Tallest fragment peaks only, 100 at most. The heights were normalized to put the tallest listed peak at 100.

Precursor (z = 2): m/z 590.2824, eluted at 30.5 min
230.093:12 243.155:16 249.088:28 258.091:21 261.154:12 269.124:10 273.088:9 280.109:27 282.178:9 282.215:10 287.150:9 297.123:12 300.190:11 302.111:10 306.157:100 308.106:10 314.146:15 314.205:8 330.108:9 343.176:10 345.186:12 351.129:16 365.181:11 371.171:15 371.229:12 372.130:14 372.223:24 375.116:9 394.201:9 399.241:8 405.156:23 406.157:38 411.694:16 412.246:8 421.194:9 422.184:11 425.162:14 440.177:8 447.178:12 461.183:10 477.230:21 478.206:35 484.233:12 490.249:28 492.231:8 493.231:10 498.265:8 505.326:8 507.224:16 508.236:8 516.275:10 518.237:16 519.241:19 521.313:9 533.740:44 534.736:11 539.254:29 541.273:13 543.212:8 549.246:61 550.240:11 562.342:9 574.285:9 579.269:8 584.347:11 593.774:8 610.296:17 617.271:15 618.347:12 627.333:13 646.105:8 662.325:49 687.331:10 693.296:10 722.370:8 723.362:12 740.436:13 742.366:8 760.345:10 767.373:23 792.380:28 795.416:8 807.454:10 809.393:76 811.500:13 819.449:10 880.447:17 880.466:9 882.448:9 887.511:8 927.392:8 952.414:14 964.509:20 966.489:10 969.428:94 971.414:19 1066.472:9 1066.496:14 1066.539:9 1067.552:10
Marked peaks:
y2+	306.157
y8+	969.428
y7+	809.393
y5+	549.246
y6+	662.325
y9++	533.740
y4+	478.206
a4+	490.249
PC[Carbamidomethyl]F internal	405.156
b4+	518.237
b3+	371.171
y4-NH3+	461.183
a3+	343.176
y9+	1066.472
Hits: {"IPC[Carbamidomethyl]FLAGDMR": "almost certain, 99%"}
Modified residues: carbamidomethylation on C3
Calculated monoisotopic mass: 1178.5576 Da
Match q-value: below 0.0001
Species: Mus musculus
Observed mass: 1178.550 Da
Apparently also in the isolation window: LSVLDLSYNR, 2+, precursor 590.32. Ions: b3+ 300.190, y4+ 539.254, y7+ 880.447, y9+ 1066.539

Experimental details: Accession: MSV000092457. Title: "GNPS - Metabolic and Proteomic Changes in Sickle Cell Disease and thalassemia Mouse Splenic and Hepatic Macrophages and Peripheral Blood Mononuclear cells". This sample is of Mus musculus origin. The study asks how macrophage metabolism and proteome are reprogrammed in two mouse models of beta-globin disorders: Berkeley sickle cell mice (Berk-ss) and beta-thalassemia mice (Hbbth3/+). Both are compared with background C57BL6/J mice. Spleen macrophages, liver macrophages and peripheral blood mononuclear cells were profiled by metabolomics and proteomics. Sample conditions: material: spleen macrophages; health: beta-thalassemia; genotype: Hbbth3/+ (heterozygous beta1/beta2 globin deletion). The peptides result from digestion with trypsin. The instrument used was timsTOF Pro 2.